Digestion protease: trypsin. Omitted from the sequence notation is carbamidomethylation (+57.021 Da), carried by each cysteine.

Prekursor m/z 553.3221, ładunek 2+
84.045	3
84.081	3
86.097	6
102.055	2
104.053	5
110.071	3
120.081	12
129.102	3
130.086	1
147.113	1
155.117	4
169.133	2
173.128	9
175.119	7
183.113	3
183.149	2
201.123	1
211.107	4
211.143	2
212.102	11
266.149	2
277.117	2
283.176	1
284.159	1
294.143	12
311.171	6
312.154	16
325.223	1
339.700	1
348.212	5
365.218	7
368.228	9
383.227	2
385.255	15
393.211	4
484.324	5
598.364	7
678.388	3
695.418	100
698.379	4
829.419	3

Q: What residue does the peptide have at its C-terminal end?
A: The residue is arginine (R).

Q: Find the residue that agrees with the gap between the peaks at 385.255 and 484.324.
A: Peak-to-peak difference 99.069; matches valine (V), residue mass 99.068.

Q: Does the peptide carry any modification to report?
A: Yes, modified as follows: cyclisation to pyroglutamate on the N-terminus.

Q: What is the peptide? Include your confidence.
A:
1. (pyro)-QVTVPNVPIR (99%)

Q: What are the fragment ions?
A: 84.045 (a1), 86.097 (imm(L/I)), 173.128 (internal VT-CO), 175.119 (y1), 183.113 (a2), 183.149 (internal PI-CO), 201.123 (internal VT), 211.107 (b2), 211.143 (internal PI), 212.102 (internal PN), 284.159 (a3), 294.143 (b3-H2O), 311.171 (internal VPN), 312.154 (b3), 339.700 (y6-NH3++), 348.212 (y6++), 368.228 (y3-NH3), 385.255 (y3), 393.211 (b4-H2O), 484.324 (y4), 598.364 (y5), 678.388 (y6-NH3), 695.418 (y6)

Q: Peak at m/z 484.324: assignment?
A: m/z 484.324 is due to y4, that is, the last 4 residues (VPIR), charge 1+.

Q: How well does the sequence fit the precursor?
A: Compared with the calculated m/z (553.3218), the error amounts to +0.5 ppm.

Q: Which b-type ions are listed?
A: b2 and b3.

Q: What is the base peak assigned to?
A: mz=695.418; ion=y6; description=the last 6 residues (PNVPIR), charge 1+